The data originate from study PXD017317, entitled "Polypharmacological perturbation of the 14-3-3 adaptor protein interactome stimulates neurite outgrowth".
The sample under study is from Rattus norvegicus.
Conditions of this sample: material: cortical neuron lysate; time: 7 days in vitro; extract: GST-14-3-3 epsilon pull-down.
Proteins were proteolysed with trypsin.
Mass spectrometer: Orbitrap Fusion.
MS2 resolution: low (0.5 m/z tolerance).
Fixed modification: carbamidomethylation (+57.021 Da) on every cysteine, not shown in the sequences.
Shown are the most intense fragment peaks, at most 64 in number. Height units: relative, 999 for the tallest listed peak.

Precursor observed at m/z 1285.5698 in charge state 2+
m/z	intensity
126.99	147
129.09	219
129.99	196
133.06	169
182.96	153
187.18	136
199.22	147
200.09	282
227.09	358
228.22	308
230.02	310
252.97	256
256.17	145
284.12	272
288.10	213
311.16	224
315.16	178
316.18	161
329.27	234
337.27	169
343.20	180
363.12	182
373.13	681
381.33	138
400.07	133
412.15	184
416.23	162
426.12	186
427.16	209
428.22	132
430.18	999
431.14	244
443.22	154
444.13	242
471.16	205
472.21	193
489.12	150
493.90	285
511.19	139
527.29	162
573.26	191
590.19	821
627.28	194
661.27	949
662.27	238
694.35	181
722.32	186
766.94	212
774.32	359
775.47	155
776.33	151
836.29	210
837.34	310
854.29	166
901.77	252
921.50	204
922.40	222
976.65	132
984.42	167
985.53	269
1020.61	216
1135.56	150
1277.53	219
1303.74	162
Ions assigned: 129.09 y1-H2O+; 200.09 a2+; 311.16 b3-H2O+; 329.27 b3+; 373.13 y3+; 412.15 y4-H2O+; 430.18 y4+; 431.14 y4+ isotope; 471.16 b4-H2O+; 489.12 b4+; 590.19 y5+; 661.27 y6+; 662.27 y6+ isotope; 722.32 b6-NH3+; 774.32 y7+; 775.47 y7+ isotope; 836.29 b7-H2O+; 837.34 b7-NH3+; 854.29 b7+; 921.50 y8+; 984.42 b8-NH3+; 1020.61 y9+; 1135.56 y10+
Putative peptide: QVTCLHDFFGDDDVFIACGPEK
Assignment confidence: high
Competing matches: n/a
PTMs: only the fixed ones
Molecular formula: C113H164N28O37S2
Monoisotopic mass: 2569.1254 Da
Matched intensity: 49%
Bonds covered: 11 of 21
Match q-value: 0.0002
Protein match: Neuronal migration protein doublecortin (Dcx, Q9ESI7)
Location: 235-256
Species: Rattus norvegicus
Precursor neutral mass: 2569.125 Da